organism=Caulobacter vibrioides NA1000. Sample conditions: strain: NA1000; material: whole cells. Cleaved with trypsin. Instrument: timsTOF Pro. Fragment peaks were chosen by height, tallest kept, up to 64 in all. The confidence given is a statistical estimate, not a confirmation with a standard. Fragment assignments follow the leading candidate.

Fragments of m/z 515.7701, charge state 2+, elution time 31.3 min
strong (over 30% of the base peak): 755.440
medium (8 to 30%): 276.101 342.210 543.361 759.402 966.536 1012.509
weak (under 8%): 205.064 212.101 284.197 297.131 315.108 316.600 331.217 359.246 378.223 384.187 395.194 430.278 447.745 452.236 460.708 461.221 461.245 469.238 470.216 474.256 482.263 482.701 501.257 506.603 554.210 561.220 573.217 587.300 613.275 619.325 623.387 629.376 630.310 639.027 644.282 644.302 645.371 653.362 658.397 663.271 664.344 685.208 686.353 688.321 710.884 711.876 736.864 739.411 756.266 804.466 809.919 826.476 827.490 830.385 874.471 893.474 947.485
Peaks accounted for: {"430.278": "y4", "543.361": "y5", "755.440": "y7", "378.223": "y7^2+", "826.476": "y8", "205.064": "b2", "276.101": "b3", "342.210": "y3-NH3", "212.101": "b3-CH4SO"}
Peptide call: M[+15.9949]GAPDLAALR (secure, 99%)
Molecular formula: C43H75N13O14S
Monoisotopic mass: 1029.5277 Da
Precursor mass error: -2.0 ppm
Observed mass: 1029.526 Da
Order not shown by the fragments: M1-G2, P4-D5, A7-R10